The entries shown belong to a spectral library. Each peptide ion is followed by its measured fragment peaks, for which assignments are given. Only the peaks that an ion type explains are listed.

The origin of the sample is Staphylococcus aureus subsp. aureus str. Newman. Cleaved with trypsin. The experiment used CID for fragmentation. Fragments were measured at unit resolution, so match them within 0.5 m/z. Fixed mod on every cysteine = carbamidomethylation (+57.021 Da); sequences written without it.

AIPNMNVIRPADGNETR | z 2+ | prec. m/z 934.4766
ion 276.13: 6 [y2]
ion 558.29: 3 [y5-H2O]
ion 559.30: 5 [y5-NH3]
ion 560.29: 2 [y5-NH3 M+1]
ion 576.27: 81 [y5]
ion 577.41: 15 [y5 M+1]
ion 674.44: 5 [y6-NH3]
ion 675.47: 2 [y6-NH3 M+1]
ion 691.45: 2 [y6]
ion 737.08: 4 [y13(2+)]
ion 825.51: 6 [a8]
ion 842.65: 27 [y15(2+)]
ion 859.46: 23 [y8]
ion 860.49: 7 [y8 M+1]
ion 899.44: 13 [y16(2+)]
ion 981.65: 4 [a9]
ion 998.59: 4 [y9-NH3]
ion 1009.66: 6 [b9]
ion 1010.54: 3 [b9 M+1]
ion 1177.71: 2 [b11]
ion 1178.59: 2 [b11 M+1]
ion 1292.79: 100 [b12]
ion 1293.83: 61 [b12 M+1]
ion 1564.85: 3 [a15]
ion 1575.76: 3 [b15-NH3]
ion 1592.88: 10 [b15]
ion 1593.91: 10 [b15 M+1]
ion 1694.02: 4 [b16]
ion 1695.01: 2 [b16 M+1]
ID confidence: 0.99